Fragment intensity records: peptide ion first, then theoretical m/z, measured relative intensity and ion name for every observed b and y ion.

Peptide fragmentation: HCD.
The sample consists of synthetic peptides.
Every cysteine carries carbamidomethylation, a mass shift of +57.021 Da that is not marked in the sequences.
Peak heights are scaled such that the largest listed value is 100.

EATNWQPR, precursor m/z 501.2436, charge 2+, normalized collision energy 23
175.119; 3 = y1
201.087; 16 = b2
272.172; 100 = y2
302.135; 4 = b3
350.680; 8 = y5²⁺
400.230; 61 = y3
401.204; 24 = y6²⁺
416.178; 3 = b4
436.722; 3 = y7²⁺
586.310; 56 = y4
602.257; 4 = b5
700.353; 29 = y5
730.315; 3 = b6
801.400; 36 = y6
872.437; 1 = y7

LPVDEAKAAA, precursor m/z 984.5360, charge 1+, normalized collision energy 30
211.144; 17 = b2
310.213; 10 = b3
360.224; 36 = y4
425.239; 29 = b4
431.261; 20 = y5
554.282; 45 = b5
560.304; 11 = y6
625.319; 65 = b6
675.331; 11 = y7
753.414; 79 = b7
774.399; 2 = y8
824.451; 100 = b8
871.452; 9 = y9
895.488; 80 = b9

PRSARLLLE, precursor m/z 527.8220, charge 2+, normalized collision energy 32
148.060; 46 = y1
254.161; 34 = b2
261.145; 45 = y2
284.669; 29 = b5²⁺
341.211; 8 = b6²⁺
397.753; 36 = b7²⁺
454.295; 82 = b8²⁺
479.296; 34 = y8²⁺
714.451; 10 = y6
801.483; 100 = y7

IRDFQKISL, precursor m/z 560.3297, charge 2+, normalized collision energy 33
132.102; 8 = y1
219.134; 41 = y2
270.192; 6 = b2
330.677; 3 = b5²⁺
332.218; 3 = y3
385.219; 11 = b3
394.724; 11 = b6²⁺
451.266; 81 = b7²⁺
460.313; 5 = y4
494.782; 30 = b8²⁺
503.788; 16 = y8²⁺
532.288; 21 = b4
660.346; 91 = b5
788.441; 100 = b6
901.525; 20 = b7
988.557; 2 = b8
1006.568; 4 = y8

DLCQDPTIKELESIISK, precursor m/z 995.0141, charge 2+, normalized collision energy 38
147.113; 40 = y1
229.118; 37 = b2
234.145; 100 = y2
347.229; 48 = y3
389.149; 49 = b3
460.313; 4 = y4
517.208; 11 = b4
547.345; 16 = y5
600.782; 6 = b10²⁺
632.234; 21 = b5
676.388; 4 = y6
679.401; 12 = y12²⁺
789.472; 14 = y7
830.335; 10 = b7
918.514; 13 = y8
943.419; 6 = b8
1046.609; 18 = y9
1200.557; 13 = b10
1260.741; 3 = y11
1357.794; 20 = y12

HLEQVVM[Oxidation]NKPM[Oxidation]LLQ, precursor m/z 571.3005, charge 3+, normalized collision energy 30
147.076; 100 = y1
251.150; 33 = b2
254.629; 4 = b4²⁺
260.160; 20 = y2
304.164; 8 = b5²⁺
353.698; 9 = b6²⁺
380.193; 9 = b3
427.215; 4 = b7²⁺
508.251; 42 = b4
548.284; 3 = b9²⁺
596.811; 3 = b10²⁺
607.320; 70 = b5
617.333; 10 = y5
670.328; 25 = b11²⁺
706.388; 33 = b6
726.871; 37 = b12²⁺
745.428; 2 = y6
783.413; 12 = b13²⁺
853.424; 9 = b7
859.471; 7 = y7
967.467; 6 = b8
1006.506; 11 = y8
1095.562; 4 = b9
1105.574; 2 = y9

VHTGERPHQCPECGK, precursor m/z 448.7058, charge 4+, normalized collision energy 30
237.135; 69 = b2
338.182; 8 = b3
423.526; 100 = y10³⁺
466.540; 1 = y11³⁺
485.547; 8 = y12³⁺
519.230; 23 = y13³⁺
524.246; 22 = b5
564.916; 5 = y14³⁺
634.785; 63 = y10²⁺
650.304; 4 = b11²⁺
699.306; 3 = y11²⁺
727.817; 21 = y12²⁺
778.341; 1 = y13²⁺

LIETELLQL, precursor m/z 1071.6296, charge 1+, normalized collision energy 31
227.175; 35 = b2
260.160; 19 = y2
356.218; 49 = b3
457.266; 50 = b4
586.308; 100 = b5
699.392; 62 = b6

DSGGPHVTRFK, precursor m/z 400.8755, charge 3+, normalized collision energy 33
147.113; 41 = y1
203.066; 13 = b2
276.169; 3 = y4²⁺
294.181; 4 = y2
325.703; 4 = y5²⁺
394.232; 27 = y6²⁺
442.759; 35 = y7²⁺
450.282; 5 = y3
471.269; 23 = y8²⁺
499.780; 100 = y9²⁺
543.296; 34 = y10²⁺
551.330; 34 = y4
650.398; 35 = y5
787.457; 17 = y6

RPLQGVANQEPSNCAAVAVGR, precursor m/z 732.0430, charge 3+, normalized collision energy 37
175.119; 10 = y1
232.140; 18 = y2
254.161; 7 = b2
276.666; 2 = b5²⁺
326.200; 4 = b6²⁺
331.209; 9 = y3
361.719; 4 = b7²⁺
367.245; 6 = b3
402.246; 32 = y4
418.741; 7 = b8²⁺
482.770; 12 = b9²⁺
495.304; 13 = b4
501.314; 19 = y5
547.291; 6 = b10²⁺
551.277; 13 = y11²⁺
552.325; 18 = b5
572.352; 33 = y6
643.389; 30 = y7
651.394; 38 = b6
722.431; 35 = b7
776.370; 1 = b14²⁺
803.419; 21 = y8
836.474; 28 = b8
917.462; 17 = y9
932.460; 2 = b18²⁺
964.532; 18 = b9
1004.494; 22 = y10
1019.510; 2 = y20²⁺
1093.575; 41 = b10
1101.547; 100 = y11
1230.590; 5 = y12
1391.703; 1 = b13

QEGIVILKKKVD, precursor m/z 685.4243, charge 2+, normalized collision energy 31
233.113; 25 = y2
258.108; 62 = b2
315.130; 72 = b3
361.208; 58 = y3
428.214; 54 = b4
471.821; 23 = y8²⁺
489.303; 55 = y4
527.282; 23 = b5
556.874; 34 = y10²⁺
569.371; 34 = b10²⁺
617.398; 49 = y5
618.906; 51 = b11²⁺
621.395; 18 = y11²⁺
640.366; 11 = b6
730.482; 77 = y6
843.566; 100 = y7
942.635; 97 = y8
1009.640; 11 = b9
1112.740; 52 = y10